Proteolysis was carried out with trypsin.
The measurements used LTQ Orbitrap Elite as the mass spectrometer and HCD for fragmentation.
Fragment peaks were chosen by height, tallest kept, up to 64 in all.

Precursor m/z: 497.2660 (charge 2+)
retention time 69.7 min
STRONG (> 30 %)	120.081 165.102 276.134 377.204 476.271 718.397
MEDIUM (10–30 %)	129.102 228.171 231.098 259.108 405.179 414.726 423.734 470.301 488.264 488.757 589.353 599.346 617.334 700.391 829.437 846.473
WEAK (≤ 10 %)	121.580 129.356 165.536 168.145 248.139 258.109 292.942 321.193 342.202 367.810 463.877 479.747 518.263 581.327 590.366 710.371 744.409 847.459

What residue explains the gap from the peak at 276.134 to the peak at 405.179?
Observed difference: 129.045. Matching residue: glutamate (E). Residue mass: 129.043.

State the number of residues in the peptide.
Its length is 8 residues.

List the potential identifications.
FQEIVKET
Probability: 99%

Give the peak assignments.
y3: 377.204
y4: 476.271
y5: 589.353
y6: 718.397
y7: 846.473
y7++: 423.734
b2: 276.134
b3: 405.179
b4: 518.263
b5: 617.334
y2-H2O: 231.098
y6-H2O: 700.391
y7-NH3: 829.437
y7-H2O++: 414.726
b2-NH3: 259.108
a2: 248.139
prec-H2O++: 488.264
prec-NH3++: 488.757
internal VK: 228.171
internal QE: 258.109
internal EIV: 342.202
internal EIVK: 470.301
F immonium: 120.081